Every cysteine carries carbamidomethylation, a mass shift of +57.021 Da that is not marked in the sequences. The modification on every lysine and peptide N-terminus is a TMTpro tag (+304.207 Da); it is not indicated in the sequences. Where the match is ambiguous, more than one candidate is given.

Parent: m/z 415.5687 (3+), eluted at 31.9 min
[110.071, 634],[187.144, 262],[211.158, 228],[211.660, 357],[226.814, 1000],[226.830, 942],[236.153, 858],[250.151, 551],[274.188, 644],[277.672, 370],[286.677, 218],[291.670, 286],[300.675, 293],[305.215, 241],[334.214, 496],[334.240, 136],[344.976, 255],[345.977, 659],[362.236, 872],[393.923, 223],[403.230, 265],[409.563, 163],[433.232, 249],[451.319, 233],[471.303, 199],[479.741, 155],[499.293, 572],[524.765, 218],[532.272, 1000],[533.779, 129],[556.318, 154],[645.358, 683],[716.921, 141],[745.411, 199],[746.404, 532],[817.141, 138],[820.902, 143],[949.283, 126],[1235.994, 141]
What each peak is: 532.27 y4 | 362.24 b1 | 645.36 y5 | 274.19 y2 | 110.07 immonium H | 499.29 b2 | 250.15 b2++ | 746.40 y6 | 300.68 b3++ | 291.67 b3-H2O++ | 403.23 y3 | 433.23 y7-H2O++ | 305.22 whole tag | 471.30 a2 | 409.56 p-H2O+++ | 334.24 a1
Interpretation: GHTIQ[Deamidated]EVR (prob. 99%)
Modifications: deamidation on Q5 | Molecular formula: C47[13C]7H90N14[15N]2O17 | Error: -0.2 ppm | Bond coverage: 6 of 7 | Observed mass: 1243.684 Da

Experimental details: Protease: trypsin. Instrument used: Orbitrap Fusion Lumos.